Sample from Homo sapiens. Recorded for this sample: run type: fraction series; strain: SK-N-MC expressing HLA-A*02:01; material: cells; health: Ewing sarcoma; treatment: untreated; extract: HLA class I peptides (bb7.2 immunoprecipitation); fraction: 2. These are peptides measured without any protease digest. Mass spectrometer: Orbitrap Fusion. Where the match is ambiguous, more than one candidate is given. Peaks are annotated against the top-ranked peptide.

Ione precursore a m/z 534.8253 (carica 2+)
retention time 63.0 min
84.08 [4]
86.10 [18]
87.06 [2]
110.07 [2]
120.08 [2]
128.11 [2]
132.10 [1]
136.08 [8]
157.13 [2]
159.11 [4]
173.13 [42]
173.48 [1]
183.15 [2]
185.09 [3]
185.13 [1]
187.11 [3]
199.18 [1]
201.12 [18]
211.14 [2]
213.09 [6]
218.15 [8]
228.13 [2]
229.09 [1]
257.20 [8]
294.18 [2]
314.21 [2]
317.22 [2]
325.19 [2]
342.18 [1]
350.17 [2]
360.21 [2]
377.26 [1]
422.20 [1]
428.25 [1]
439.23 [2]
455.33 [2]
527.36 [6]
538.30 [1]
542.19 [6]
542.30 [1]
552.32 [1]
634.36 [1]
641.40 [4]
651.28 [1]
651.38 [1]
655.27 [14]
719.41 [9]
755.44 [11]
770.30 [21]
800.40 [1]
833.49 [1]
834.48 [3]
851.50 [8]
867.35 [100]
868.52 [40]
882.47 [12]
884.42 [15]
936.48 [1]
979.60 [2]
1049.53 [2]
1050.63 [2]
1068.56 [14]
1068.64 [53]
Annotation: prec (1068.64) | a2 (173.13) | y8 (868.52) | imm(L/I) (86.10) | b2 (201.12) | y7 (755.44) | b8 (851.50) | y2 (218.15) | y5 (527.36) | y6 (641.40) | imm(K-17) (84.08) | b8-17 (834.48) | imm(N) (87.06) | b9 (979.60) | y3 (317.22) | b3 (314.21) | internal-LNNP (439.23) | internal-NPI (325.19) | internal-LNN (342.18) | b5 (542.30) | b8-18 (833.49) | b4 (428.25)
Top hit: SILNNPIVKA [99%]
PTMs: none | Elemental formula: C48H85N13O14 | Monoisotopic mass: 1067.6339 Da | Precursor error: +2.0 ppm | Explained intensity: 46% | Bond coverage: 7 of 9 | Measured neutral mass: 1067.636 Da | Order not fixed by the main ion series: S1-I2, P6-I7